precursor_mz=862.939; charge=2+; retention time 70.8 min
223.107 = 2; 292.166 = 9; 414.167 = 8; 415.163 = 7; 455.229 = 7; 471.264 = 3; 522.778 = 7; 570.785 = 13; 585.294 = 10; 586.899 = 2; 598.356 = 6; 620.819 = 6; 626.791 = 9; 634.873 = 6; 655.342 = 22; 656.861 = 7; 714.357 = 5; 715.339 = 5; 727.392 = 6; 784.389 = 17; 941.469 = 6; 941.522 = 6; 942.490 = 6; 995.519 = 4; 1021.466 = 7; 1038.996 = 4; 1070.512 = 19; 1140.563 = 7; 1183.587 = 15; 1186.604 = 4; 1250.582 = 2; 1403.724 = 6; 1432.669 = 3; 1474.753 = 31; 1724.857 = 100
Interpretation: SYYKIENLEQYFK (90%)
Calculated mass: 1723.8457 Da
Bonds covered: 7 of 12
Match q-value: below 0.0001
Assignments:
mz,ion
585.294,y4
714.357,y5
941.469,y7
1070.512,y8
1183.587,y9
1474.753,y11
414.167,b3
655.342,b5
784.389,b6
1140.563,b9
570.785,b9^2
1250.582,b10-H2O
223.107,a2
1724.857,parent
292.166,internal-YK
455.229,internal-YYK

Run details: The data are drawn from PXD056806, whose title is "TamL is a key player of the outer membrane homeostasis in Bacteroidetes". Sample source (organism): Flavobacterium johnsoniae. Recorded for this sample: medium: CYE medium. The proteins were cleaved with trypsin. Instrument used: timsTOF Pro.